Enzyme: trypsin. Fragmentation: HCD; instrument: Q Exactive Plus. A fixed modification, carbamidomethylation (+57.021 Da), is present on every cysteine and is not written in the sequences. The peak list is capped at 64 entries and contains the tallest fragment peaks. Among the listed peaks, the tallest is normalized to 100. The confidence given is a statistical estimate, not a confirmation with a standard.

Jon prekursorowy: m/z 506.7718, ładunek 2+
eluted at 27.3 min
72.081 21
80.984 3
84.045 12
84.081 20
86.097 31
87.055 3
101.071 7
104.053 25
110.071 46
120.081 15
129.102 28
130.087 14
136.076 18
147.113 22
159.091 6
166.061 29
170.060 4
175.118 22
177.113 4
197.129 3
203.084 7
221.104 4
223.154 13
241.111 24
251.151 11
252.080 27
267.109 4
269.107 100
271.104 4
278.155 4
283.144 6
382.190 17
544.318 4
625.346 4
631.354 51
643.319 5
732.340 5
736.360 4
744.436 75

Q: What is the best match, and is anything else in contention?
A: MHLSQIQR (99%)

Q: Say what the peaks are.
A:
* 175.118 = y1+
* 544.318 = y4+
* 631.354 = y5+
* 744.436 = y6+
* 269.107 = b2+
* 382.190 = b3+
* 241.111 = a2+
* 223.154 = internal-HL-CO
* 251.151 = internal-HL
* 84.045 = immonium Q-NH3
* 86.097 = immonium L/I
* 101.071 = immonium Q
* 104.053 = immonium M
* 110.071 = immonium H

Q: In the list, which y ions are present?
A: y1, y4, y5 and y6.